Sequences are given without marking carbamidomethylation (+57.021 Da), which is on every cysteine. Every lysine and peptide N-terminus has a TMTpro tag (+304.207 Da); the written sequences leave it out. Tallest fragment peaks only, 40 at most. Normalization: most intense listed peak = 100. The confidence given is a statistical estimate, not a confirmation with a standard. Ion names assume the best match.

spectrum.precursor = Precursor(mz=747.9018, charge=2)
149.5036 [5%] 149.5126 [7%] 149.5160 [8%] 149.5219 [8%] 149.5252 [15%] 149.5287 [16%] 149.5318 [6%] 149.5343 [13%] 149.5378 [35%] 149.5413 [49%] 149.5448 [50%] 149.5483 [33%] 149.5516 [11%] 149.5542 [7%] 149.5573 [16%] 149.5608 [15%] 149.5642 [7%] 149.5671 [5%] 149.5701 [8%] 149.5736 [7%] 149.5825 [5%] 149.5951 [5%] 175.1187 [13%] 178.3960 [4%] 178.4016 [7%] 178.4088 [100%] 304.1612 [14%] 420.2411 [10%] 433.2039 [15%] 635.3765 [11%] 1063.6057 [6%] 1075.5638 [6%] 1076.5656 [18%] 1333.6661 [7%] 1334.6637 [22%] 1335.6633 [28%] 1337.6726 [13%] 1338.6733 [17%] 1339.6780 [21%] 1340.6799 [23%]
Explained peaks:
y3	433.20
y2	304.16
y1	175.12
b1	420.24
y9	1075.56
Leading candidate: DISTILDEER [very likely, 90%]
Chemical formula: C57[13C]7H108N14[15N]2O24 | Calculated mass: 1493.7898 Da | Error: -0.5 ppm | Precursor neutral mass: 1493.789 Da

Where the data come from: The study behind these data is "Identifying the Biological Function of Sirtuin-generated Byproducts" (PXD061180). The material is from Homo sapiens. Enzymatic digestion was performed using trypsin. The peptide ions were fragmented by HCD; the mass spectrometer was Orbitrap Fusion Lumos.